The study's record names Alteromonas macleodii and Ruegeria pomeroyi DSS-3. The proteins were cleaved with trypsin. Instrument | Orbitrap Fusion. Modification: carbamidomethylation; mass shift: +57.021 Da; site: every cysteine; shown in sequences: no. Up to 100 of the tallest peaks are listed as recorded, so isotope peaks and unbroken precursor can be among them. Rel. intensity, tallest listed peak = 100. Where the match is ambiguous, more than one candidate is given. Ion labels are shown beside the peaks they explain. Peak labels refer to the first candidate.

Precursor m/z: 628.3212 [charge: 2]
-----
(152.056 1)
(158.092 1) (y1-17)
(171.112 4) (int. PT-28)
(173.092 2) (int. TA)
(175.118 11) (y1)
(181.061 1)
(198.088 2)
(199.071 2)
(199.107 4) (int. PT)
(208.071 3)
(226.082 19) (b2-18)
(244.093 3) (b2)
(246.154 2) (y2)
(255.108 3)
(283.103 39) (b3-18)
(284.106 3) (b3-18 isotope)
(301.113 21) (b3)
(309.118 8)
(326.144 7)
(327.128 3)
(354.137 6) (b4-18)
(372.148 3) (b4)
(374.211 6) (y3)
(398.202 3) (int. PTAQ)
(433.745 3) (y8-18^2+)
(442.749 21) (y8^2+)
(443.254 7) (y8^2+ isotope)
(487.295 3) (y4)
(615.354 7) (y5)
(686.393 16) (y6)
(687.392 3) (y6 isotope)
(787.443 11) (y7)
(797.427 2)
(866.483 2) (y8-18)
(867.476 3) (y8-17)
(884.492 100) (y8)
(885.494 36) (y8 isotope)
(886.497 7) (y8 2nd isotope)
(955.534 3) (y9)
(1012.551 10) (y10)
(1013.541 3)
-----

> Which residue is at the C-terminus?
Arginine, symbol R.

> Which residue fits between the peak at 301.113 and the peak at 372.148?
The match is alanine (A): gap 71.035, residue mass 71.037.

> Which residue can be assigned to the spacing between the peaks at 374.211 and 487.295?
Difference 113.084, in line with leucine or isoleucine (L/I) (residue mass 113.084).

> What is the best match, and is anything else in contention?
ENGAPTAQIQAR
Probability correct: 0.99
Runners-up: nothing close

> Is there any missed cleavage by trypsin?
No site was missed.

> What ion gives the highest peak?
m/z 884.492 is labelled y8, which refers to the last 8 residues (PTAQIQAR), charge 1+.

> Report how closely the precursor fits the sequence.
Error -3.0 ppm vs. calculated m/z 628.3231.